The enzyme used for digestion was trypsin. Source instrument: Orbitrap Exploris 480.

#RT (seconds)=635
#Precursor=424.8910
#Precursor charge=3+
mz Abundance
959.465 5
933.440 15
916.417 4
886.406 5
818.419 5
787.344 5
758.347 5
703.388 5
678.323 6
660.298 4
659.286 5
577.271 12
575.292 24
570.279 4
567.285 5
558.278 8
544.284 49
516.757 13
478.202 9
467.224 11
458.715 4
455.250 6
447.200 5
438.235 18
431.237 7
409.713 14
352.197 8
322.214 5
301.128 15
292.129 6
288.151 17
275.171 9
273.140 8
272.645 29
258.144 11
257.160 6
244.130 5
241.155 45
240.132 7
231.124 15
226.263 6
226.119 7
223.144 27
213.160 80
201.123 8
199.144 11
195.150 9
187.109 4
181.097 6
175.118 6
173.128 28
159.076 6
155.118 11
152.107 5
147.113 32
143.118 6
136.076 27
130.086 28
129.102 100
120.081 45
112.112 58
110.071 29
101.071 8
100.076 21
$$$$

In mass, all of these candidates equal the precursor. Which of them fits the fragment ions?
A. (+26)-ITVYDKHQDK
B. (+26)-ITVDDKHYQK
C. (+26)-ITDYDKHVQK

Result: B, (+26)-ITVDDKHYQK.

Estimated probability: 0.85
Peak assignments: immonium Q (101.07); immonium H (110.07); a1 (112.11); y1-H2O (129.10); y1-NH3 (130.09); immonium Y (136.08); y1 (147.11); TV-CO internal (173.13); TV internal (201.12); a2 (213.16); b2-H2O (223.14); b2 (241.16); DK internal (244.13); y2-H2O (257.16); y2-NH3 (258.14); y2 (275.17); y4²⁺ (288.15); YQ internal (292.13); HY internal (301.13); b3-H2O (322.21); y5²⁺ (352.20); y6²⁺ (409.71); y3 (438.24); b4 (455.25); y7-NH3²⁺ (458.72); y7²⁺ (467.22); y8²⁺ (516.76); y9²⁺ (567.29); b5 (570.28); y4 (575.29); y5 (703.39); y6 (818.42); y7-NH3 (916.42); y7 (933.44)